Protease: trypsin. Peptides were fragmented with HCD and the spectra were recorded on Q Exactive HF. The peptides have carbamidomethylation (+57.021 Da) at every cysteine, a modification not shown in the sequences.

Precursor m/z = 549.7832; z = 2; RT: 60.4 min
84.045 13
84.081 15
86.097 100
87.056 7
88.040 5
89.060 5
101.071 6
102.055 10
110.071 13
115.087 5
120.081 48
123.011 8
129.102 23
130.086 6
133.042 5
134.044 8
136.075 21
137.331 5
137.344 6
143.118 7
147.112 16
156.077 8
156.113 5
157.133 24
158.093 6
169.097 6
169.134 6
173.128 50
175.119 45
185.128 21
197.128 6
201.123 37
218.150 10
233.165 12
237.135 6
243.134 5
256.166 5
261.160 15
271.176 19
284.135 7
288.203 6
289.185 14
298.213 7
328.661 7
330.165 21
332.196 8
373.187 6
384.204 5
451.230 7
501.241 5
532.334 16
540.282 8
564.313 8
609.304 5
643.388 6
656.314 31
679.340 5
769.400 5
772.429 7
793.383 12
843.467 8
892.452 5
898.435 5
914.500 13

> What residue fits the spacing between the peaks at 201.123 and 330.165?
The spacing comes out at 129.042. That corresponds to glutamate (E), residue mass 129.043.

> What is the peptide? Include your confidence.
SLELPFQGAH [98%]

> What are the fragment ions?
156.08 -> y1 | 284.14 -> y3 | 656.31 -> y6 | 328.66 -> y6++ | 769.40 -> y7 | 898.44 -> y8 | 201.12 -> b2 | 330.17 -> b3 | 173.13 -> a2 | 373.19 -> int PFQ | 84.05 -> imm E-H2O | 86.10 -> imm L/I | 101.07 -> imm Q | 102.06 -> imm E | 110.07 -> imm H | 120.08 -> imm F

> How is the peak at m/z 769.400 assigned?
Assignment for m/z 769.400: y7, i.e. the last 7 residues (LPFQGAH), charge 1+.

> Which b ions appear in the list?
b2 and b3.